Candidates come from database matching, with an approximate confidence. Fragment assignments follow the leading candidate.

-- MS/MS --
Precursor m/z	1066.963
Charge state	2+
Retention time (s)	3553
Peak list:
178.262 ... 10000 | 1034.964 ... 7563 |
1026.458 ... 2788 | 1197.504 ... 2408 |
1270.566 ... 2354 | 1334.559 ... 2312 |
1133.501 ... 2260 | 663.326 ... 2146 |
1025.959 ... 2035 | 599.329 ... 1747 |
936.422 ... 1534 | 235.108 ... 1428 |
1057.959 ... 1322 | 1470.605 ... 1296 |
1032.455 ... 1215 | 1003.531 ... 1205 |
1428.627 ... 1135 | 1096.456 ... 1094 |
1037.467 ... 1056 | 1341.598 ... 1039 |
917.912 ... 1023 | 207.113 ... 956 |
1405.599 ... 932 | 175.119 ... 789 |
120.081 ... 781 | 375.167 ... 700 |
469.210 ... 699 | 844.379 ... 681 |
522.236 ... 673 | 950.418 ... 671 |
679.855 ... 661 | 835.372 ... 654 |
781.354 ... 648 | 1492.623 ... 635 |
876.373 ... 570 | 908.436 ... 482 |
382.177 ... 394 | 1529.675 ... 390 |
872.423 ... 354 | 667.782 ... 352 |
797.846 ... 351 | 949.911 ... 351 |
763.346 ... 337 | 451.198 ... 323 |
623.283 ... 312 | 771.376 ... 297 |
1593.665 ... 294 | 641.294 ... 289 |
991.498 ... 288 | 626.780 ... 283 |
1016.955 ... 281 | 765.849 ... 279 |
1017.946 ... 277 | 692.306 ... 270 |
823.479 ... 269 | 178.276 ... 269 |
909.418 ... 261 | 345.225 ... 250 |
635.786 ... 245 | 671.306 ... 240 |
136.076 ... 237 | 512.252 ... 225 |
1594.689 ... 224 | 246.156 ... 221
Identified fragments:
y1: 175.12
y2: 246.16
y3: 345.23
y7: 663.33
y9: 835.37
y11: 1096.46
y13: 1334.56
y13++: 667.78
y14: 1405.60
y15: 1492.62
y16: 1593.67
y18++: 876.37
y19++: 949.91
b2: 235.11
b3: 382.18
b4: 469.21
b6: 641.29
b9: 936.42
b10: 1037.47
b11: 1197.50
b14: 1470.61
y7-CH4SO: 599.33
y9-CH4SO: 771.38
y10-CH4SO: 872.42
y11-CH4SO: 1032.46
y12-CH4SO: 1133.50
y13-CH4SO: 1270.57
y13-CH4SO++: 635.79
y14-CH4SO: 1341.60
y15-CH4SO: 1428.63
y16-CH4SO: 1529.68
y18-CH4SO++: 844.38
y19-CH4SO++: 917.91
b4-H2O: 451.20
b5-H2O: 522.24
b6-H2O: 623.28
b8-H2O: 781.35
a2: 207.11
precursor-CH4SO++: 1034.96
precursor-H2O++: 1057.96
internal GM(ox)VA: 375.17
Imm-F: 120.08
Imm-Y: 136.08
y19++ M+1: 950.42
Interpretation: AYFSATSAHTC(cam)TGDGGGM(ox)VAR - confident
Mods: carbamidomethylation on C11 and oxidation on M18; Formula: C87H133N27O32S2; Calculated mass: 2131.9051 Da; Protein: Succinate dehydrogenase flavoprotein subunit (sdhA, Q2K3E5); Neutral mass: 2131.911 Da

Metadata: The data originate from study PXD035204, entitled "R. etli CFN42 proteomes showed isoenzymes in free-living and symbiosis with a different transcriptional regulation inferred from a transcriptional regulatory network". Taxonomy: Rhizobium etli CFN 42. Experimental condition: strain: CFN42; material: bacteroids from root nodules; setting: symbiosis with Phaseolus vulgaris; time: 18 days post-inoculation. Digest: trypsin. Acquired on LTQ with HCD.